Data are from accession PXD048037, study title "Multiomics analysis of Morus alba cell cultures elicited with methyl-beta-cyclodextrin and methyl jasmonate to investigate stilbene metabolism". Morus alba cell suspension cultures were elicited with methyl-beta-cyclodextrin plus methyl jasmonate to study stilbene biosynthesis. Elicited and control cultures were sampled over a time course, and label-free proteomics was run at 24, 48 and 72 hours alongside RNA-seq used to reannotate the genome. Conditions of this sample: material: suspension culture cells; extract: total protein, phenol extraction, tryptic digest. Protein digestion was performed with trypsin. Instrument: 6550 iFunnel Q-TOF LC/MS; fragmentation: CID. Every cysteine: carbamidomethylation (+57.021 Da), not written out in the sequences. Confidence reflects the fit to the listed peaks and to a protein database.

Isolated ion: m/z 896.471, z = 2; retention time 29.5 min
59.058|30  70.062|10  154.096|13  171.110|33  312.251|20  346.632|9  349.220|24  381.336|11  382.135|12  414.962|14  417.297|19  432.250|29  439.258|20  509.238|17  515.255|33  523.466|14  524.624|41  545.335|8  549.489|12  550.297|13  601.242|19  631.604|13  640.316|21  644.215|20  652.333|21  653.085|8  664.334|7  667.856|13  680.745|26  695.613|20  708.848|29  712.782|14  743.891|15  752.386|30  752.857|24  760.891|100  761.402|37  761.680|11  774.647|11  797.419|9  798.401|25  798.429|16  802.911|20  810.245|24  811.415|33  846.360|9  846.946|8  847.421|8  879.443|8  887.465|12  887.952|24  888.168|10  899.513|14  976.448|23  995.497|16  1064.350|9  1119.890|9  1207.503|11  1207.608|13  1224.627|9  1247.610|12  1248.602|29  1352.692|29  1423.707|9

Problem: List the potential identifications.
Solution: VATPAQAQEVHDELRK
Match confidence: high
Not ruled out: none

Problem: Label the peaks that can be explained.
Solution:
545.335 y4
797.419 y6
1224.627 y10
1352.692 y11
1423.707 y12
760.891 y13(2+)
811.415 y14(2+)
846.946 y15(2+)
171.110 b2
995.497 b10
1247.610 b12
1207.608 y10-NH3
667.856 y11-H2O(2+)
752.386 y13-NH3(2+)
802.911 y14-NH3(2+)
550.297 b6-H2O
887.465 precursor-H2O(2+)
887.952 precursor-NH3(2+)
382.135 internal HDE

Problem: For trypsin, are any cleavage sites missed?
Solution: Yes, 1; the enzyme did not cut after R15.

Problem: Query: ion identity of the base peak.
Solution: The ion at m/z 760.891 is y13(2+), corresponding to the last 13 residues (PAQAQEVHDELRK), charge 2+.

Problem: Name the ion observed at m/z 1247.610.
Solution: The ion b12 gives the peak at m/z 1247.610; it corresponds to the first 12 residues (VATPAQAQEVHD), charge 1+.

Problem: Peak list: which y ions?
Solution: y4, y6, y10, y11, y12, y13, y14 and y15.